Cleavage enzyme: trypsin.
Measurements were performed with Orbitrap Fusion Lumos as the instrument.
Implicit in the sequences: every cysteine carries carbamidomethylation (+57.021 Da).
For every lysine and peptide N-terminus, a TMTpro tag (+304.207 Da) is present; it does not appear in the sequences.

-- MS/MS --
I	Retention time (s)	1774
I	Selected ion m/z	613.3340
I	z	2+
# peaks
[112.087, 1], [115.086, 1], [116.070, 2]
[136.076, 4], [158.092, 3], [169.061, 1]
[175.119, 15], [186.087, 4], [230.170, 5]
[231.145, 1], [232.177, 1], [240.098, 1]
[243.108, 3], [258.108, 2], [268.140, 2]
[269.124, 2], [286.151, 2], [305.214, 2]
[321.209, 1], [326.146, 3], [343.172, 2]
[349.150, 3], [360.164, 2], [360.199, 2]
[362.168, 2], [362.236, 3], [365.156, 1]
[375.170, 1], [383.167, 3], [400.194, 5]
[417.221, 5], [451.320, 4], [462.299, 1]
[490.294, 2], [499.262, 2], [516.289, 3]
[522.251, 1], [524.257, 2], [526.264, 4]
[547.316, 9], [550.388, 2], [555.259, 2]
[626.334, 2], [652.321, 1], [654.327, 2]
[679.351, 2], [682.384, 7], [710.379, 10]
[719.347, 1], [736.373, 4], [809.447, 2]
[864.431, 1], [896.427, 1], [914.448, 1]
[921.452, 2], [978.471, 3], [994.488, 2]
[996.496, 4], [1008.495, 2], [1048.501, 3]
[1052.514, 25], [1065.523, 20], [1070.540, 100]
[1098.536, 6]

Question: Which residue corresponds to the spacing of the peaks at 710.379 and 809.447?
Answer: Taking the difference yields 99.068, in agreement with valine (V), residue mass 99.068.

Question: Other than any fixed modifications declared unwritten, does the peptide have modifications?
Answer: Nope.

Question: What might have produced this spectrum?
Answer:
- GQGYVGGQR: 99%

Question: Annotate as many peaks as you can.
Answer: 112.087 R-NH3 immonium | 136.076 Y immonium | 158.092 y1-NH3 | 175.119 y1 | 243.108 internal-GGQ | 286.151 y2-NH3 | 305.214 intact tag | 343.172 y3-NH3 | 349.150 internal-QGY | 360.199 y3 | 362.236 b1 | 400.194 y4-NH3 | 417.221 y4 | 462.299 a2 | 490.294 b2 | 499.262 y5-NH3 | 516.289 y5 | 547.316 b3 | 679.351 y6 | 682.384 a4 | 710.379 b4 | 719.347 y7-NH3 | 736.373 y7 | 809.447 b5 | 864.431 y8